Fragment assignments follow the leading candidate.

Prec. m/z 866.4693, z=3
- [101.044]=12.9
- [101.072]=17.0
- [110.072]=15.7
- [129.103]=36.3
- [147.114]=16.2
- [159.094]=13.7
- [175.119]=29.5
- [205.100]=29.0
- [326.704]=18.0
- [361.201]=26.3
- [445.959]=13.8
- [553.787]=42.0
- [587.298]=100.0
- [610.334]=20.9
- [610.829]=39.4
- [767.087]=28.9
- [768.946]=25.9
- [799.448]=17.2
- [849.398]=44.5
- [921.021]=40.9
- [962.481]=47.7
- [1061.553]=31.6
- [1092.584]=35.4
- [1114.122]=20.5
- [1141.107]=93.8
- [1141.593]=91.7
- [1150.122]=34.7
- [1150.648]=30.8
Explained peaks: 175.119 [y1 +R] | 361.201 [y2 +W] | 587.298 [y4 +PE] | 849.398 [y6 +FD] | 962.481 [y7 +L] | 1061.553 [y8 +V] | 205.100 [b2 +FG] | 610.334 [b13-H2O^2] | 610.829 [b13-NH3^2] | 159.094 [imm. W]
Top candidate: FGLPGGTLRPGSPADLVLFDPEWR, probability 0.90
Mods: none | Formula: C121H181N31O33 | Monoisotopic mass: 2596.3438 Da | Precursor mass error: +16.3 ppm | Explained intensity: 39% | Bonds covered: 7 of 23 | Protein: Dihydroorotase (pyrC, A0A8S0W549) | Order not fixed by the main ion series: F1-G2, L3-L16, F19-D20, P21-E22

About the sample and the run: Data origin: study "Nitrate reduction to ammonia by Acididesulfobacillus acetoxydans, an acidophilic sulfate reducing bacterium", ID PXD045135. Sample: Acididesulfobacillus acetoxydans. Recorded for this sample: strain: DSM 29876; material: cells; medium: anoxic basal medium with glycerol and yeast extract; time: mid-exponential phase; treatment: nitrate as electron acceptor (20 mM nitrate). The digesting enzyme was trypsin. Setup: Orbitrap Exploris 480, HCD.